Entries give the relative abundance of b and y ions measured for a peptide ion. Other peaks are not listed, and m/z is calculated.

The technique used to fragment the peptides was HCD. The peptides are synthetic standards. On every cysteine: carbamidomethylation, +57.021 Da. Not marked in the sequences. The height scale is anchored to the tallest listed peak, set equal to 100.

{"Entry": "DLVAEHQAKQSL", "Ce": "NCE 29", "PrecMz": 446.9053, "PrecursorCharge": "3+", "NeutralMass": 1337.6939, "mzs": [110.07, 132.10, 219.13, 229.12, 328.19, 347.19, 406.22, 470.75, 475.29, 506.26, 546.32, 555.80, 612.34, 665.33, 674.38, 793.38, 811.44], "intensities": [5, 10, 16, 38, 3, 3, 26, 9, 5, 62, 7, 100, 2, 3, 7, 3, 3], "assignment": ["immonium H", "y1", "y2", "b2", "b3", "y3", "y7^2+", "y8^2+", "y4", "y9^2+", "y5", "y10^2+", "y11^2+", "b6", "y6", "b7", "y7"]}

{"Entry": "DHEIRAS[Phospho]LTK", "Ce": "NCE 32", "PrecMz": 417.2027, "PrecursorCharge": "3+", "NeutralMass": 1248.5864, "mzs": [147.11, 248.16, 253.09, 326.16, 361.24, 361.68, 382.14, 434.74, 445.18, 499.26], "intensities": [52, 15, 100, 9, 3, 5, 28, 3, 4, 4], "assignment": ["y1", "y2", "b2", "b5^2+", "y3", "b6^2+", "b3", "y7^2+", "b7^2+", "y8^2+"]}

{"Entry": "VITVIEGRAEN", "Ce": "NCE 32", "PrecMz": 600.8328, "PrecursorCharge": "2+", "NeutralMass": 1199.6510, "mzs": [133.06, 213.16, 314.21, 394.70, 413.28, 546.26, 675.31, 788.39, 868.53, 887.46, 988.51, 1068.60, 1101.59], "intensities": [7, 40, 27, 2, 9, 36, 50, 100, 4, 28, 100, 4, 2], "assignment": ["y1", "b2", "b3", "y7^2+", "b4", "y5", "y6", "y7", "b8", "y8", "y9", "b10", "y10"]}